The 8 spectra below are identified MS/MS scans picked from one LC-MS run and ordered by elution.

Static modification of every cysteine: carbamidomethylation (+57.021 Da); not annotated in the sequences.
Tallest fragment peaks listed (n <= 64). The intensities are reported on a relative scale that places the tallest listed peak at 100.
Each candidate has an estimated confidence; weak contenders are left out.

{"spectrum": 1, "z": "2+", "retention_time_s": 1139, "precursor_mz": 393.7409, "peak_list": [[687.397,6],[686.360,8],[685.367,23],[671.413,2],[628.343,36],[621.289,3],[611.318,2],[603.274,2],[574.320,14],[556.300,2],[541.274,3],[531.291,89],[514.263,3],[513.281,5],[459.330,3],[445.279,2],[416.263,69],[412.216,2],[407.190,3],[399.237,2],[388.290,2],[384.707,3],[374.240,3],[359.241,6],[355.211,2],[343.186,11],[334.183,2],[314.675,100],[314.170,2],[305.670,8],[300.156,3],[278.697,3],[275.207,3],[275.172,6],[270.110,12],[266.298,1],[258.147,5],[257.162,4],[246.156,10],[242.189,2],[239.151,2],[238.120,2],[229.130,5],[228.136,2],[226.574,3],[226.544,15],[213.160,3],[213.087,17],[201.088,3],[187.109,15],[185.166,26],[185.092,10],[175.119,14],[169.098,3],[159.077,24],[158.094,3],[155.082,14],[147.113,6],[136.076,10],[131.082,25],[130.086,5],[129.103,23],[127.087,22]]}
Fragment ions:
147.113,y1
275.172,y2
374.240,y3
445.279,y4
574.320,y5
213.160,b2
129.103,y1-H2O
130.086,y1-NH3
257.162,y2-H2O
258.147,y2-NH3
185.166,a2
Matches:
1) VIEAVQK 0.90
Modifications: none; Calculated monoisotopic mass: 785.4647 Da
Probably co-isolated: TGPDGIAR, 2+, precursor 393.71. Ions: b2 159.077, y1 175.119, y2 246.156, y3 359.241, y4 416.263, y5 531.291, y6 628.343, y7 685.367

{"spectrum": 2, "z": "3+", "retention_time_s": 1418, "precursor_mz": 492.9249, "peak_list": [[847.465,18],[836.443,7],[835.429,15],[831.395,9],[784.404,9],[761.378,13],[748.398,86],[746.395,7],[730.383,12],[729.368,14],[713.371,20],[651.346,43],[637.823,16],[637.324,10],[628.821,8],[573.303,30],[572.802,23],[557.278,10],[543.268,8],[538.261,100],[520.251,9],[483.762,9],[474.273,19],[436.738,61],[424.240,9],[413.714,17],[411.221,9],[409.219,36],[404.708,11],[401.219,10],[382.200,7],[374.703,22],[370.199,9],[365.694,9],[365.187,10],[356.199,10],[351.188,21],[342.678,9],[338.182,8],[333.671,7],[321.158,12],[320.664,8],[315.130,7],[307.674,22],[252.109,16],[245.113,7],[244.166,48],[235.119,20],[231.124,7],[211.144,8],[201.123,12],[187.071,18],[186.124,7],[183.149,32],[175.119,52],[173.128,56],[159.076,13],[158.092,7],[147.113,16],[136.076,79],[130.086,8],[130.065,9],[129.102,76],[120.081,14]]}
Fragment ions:
175.119,y1
338.182,y2
409.219,y3
538.261,y4
651.346,y5
748.398,y6
374.703,y6 2+
835.429,y7
543.268,b4
729.368,b6
365.187,b6 2+
413.714,b7 2+
158.092,y1-NH3
321.158,y2-NH3
520.251,y4-H2O
730.383,y6-H2O
365.694,y6-H2O 2+
404.708,b7-H2O 2+
183.149,int PI-CO
211.144,int PI
252.109,int HN
411.221,int PIEA
136.076,imm Y
Matches:
1) YKHNVSPIEAYR 0.98
Modifications: none; Calculated monoisotopic mass: 1475.7521 Da

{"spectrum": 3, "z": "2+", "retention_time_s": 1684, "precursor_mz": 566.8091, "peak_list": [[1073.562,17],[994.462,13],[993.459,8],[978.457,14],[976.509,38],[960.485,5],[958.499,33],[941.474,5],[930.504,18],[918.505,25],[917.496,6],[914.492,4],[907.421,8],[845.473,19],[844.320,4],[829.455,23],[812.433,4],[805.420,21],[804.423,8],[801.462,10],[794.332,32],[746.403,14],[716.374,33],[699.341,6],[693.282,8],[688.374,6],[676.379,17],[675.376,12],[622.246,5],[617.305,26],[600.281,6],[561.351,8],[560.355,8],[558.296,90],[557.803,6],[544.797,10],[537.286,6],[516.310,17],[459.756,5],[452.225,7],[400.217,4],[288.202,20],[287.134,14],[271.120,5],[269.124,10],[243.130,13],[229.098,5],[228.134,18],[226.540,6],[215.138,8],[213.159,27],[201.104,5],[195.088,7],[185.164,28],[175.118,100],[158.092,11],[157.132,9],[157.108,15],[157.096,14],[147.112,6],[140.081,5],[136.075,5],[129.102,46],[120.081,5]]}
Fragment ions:
175.118,y1
516.310,y4
746.403,y6
845.473,y7
976.509,y8
617.305,b5
716.374,b6
829.455,b7
958.499,b8
157.108,y1-H2O
158.092,y1-NH3
287.134,y2-NH3
400.217,y3-NH3
271.120,b2-NH3
600.281,b5-NH3
699.341,b6-NH3
812.433,b7-NH3
941.474,b8-NH3
688.374,a6
801.462,a7
930.504,a8
557.803,p-H2O 2+
558.296,p-NH3 2+
185.164,int VI-CO
213.159,int VI
Matches:
1) RMVTEVIER 0.99
Modifications: none; Calculated monoisotopic mass: 1131.6070 Da

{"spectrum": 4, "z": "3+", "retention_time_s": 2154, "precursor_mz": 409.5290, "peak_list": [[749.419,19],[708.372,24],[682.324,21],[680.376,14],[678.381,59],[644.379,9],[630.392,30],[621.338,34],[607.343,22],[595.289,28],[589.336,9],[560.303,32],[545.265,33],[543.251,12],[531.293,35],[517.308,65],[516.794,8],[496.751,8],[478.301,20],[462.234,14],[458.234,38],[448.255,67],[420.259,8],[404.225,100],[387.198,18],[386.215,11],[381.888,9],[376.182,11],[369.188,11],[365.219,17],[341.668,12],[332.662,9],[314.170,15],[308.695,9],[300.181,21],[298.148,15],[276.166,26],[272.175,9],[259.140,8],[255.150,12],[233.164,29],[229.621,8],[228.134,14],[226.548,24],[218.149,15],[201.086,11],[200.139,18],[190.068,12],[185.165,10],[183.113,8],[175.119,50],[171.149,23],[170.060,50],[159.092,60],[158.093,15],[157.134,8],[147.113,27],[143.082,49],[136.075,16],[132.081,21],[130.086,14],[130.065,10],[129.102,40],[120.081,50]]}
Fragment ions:
175.119,y1
458.234,y4
229.621,y4 2+
341.668,y6 2+
682.324,b5
158.093,y1-NH3
332.662,y6-H2O 2+
272.175,a2
386.215,a3
159.092,imm W
Matches:
1) WLNMHSPGER 0.90
Modifications: none; Calculated monoisotopic mass: 1225.5662 Da
Probably co-isolated: KGYVM(ox)ILQTR, 3+, precursor 408.90. Ions: y2 276.166, y3 404.225, b4 448.255, y4 517.308, b5 595.289, y5 630.392, b6 708.372

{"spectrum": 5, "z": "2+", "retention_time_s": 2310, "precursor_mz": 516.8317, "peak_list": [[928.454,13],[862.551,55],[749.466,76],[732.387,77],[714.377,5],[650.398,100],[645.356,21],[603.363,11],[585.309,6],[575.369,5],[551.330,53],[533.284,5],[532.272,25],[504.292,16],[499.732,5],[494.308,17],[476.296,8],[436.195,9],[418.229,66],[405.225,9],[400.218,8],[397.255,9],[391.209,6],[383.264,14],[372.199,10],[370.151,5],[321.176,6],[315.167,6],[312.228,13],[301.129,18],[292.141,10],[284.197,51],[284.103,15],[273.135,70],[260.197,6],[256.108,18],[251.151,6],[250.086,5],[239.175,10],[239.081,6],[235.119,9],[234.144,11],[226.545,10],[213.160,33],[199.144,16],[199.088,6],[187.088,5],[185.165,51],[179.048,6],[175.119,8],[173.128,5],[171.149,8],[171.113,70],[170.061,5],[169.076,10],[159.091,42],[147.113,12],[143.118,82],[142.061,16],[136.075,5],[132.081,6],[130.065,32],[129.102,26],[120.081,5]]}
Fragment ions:
147.113,y1
260.197,y2
397.255,y3
494.308,y4
551.330,y5
650.398,y6
749.466,y7
862.551,y8
171.113,b2
284.197,b3
383.264,b4
129.102,y1-H2O
476.296,y4-H2O
143.118,a2
171.149,int VV-CO
185.165,int VI-CO
199.144,int VV
213.160,int VI
235.119,int PH
251.151,int HL
292.141,int GPH
312.228,int VIV
391.209,int VGPH
405.225,int GPHL
Matches:
1) AVIVVGPHLK 0.99
Modifications: none; Calculated monoisotopic mass: 1031.6492 Da

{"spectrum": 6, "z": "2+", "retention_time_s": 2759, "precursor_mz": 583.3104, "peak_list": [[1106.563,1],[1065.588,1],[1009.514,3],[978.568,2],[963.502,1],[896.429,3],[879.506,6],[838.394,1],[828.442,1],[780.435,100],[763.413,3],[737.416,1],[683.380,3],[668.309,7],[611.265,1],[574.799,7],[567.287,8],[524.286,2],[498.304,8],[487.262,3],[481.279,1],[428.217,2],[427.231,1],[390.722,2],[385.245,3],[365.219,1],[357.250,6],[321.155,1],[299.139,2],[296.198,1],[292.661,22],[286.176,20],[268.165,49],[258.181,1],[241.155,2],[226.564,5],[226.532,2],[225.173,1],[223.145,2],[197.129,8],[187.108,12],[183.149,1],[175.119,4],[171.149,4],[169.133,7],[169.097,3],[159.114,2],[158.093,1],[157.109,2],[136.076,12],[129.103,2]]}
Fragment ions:
175.119,y1
896.429,y7
1009.514,y8
498.304,b4
828.442,b7
157.109,y1-H2O
158.093,y1-NH3
321.155,y2-NH3
481.279,b4-NH3
574.799,p-NH3 2+
136.076,imm Y
Matches:
1) RLIDIGCYR 0.90
Modifications: only the fixed ones; Calculated monoisotopic mass: 1164.6074 Da
Probably co-isolated: VSVVPVPPTNR, 2+, precursor 582.84. Ions: b2 187.108, b3 286.176, b4 385.245, y4 487.262, y6 683.380, y7 780.435, y8 879.506, y9 978.568

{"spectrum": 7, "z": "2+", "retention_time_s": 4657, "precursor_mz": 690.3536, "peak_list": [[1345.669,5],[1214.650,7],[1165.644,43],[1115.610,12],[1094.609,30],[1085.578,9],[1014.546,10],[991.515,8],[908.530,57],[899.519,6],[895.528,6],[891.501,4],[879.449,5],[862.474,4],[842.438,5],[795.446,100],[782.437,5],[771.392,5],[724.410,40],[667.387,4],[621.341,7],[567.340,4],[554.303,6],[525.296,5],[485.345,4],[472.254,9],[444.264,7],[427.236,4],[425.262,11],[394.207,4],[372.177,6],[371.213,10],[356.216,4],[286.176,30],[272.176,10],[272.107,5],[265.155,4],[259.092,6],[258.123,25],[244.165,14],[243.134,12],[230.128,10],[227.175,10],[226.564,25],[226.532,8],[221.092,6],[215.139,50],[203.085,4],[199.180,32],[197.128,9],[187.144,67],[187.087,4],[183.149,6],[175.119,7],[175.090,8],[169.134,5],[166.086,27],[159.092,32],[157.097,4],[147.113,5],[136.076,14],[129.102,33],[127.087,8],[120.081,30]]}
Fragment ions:
147.113,y1
621.341,y5
862.474,y7
991.515,y8
203.085,b2
129.102,y1-H2O
272.107,b3-H2O
175.090,a2
120.081,imm F
Matches:
1) AMSVEQIFNNVK 0.90
Modifications: none; Calculated monoisotopic mass: 1378.6915 Da

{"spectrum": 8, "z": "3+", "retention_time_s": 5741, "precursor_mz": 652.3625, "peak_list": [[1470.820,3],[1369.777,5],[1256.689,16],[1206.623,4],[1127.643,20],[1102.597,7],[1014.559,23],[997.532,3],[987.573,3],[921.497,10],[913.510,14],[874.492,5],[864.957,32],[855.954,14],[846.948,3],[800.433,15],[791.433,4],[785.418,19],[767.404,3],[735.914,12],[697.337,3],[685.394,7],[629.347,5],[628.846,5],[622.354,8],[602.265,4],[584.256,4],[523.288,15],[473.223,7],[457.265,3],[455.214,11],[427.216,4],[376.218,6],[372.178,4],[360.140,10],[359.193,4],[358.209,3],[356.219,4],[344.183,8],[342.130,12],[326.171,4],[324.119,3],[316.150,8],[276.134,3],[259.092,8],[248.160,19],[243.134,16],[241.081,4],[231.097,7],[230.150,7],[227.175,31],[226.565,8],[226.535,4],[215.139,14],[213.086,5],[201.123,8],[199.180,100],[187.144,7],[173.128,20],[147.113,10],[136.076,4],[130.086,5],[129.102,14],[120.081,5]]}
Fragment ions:
147.113,y1
248.160,y2
376.218,y3
523.288,y4
622.354,y5
785.418,y6
913.510,y7
457.265,y7 2+
1014.559,y8
1127.643,y9
1256.689,y10
628.846,y10 2+
1369.777,y11
685.394,y11 2+
1470.820,y12
735.914,y12 2+
800.433,y13 2+
864.957,y14 2+
921.497,y15 2+
227.175,b2
356.219,b3
129.102,y1-H2O
130.086,y1-NH3
230.150,y2-H2O
358.209,y3-H2O
359.193,y3-NH3
767.404,y6-H2O
997.532,y8-NH3
791.433,y13-H2O 2+
855.954,y14-H2O 2+
199.180,a2
187.144,int TL-CO
213.086,int ET-H2O
215.139,int TL
231.097,int ET
241.081,int EE-H2O
243.134,int LE
259.092,int EE
276.134,int FQ
326.171,int ETL-H2O
342.130,int EET-H2O
344.183,int ETL
360.140,int EET
372.178,int LEE
473.223,int LEET
120.081,imm F
136.076,imm Y
629.347,y10 2+ isotope
Matches:
1) LLEETLELTKYVFQTK 0.99
Modifications: none; Calculated monoisotopic mass: 1954.0663 Da
Probably co-isolated: SLDLDSIIAEVK, 2+, precursor 651.86. Ions: b2 201.123, b3 316.150, y8 874.492, y9 987.573, y10 1102.597

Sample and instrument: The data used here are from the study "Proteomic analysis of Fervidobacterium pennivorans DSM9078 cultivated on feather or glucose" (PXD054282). The sample comes from Fervidobacterium pennivorans DSM 9078. The study asks which enzymes the thermophilic anaerobe Fervidobacterium pennivorans DSM 9078 uses to degrade chicken feather keratin. Cells were grown with feather or glucose as the sole carbon source, and both the cellular proteome and the exoproteome were analysed by label-free shotgun proteomics. The digestion used trypsin. Acquisition instrument: Orbitrap Exploris 480.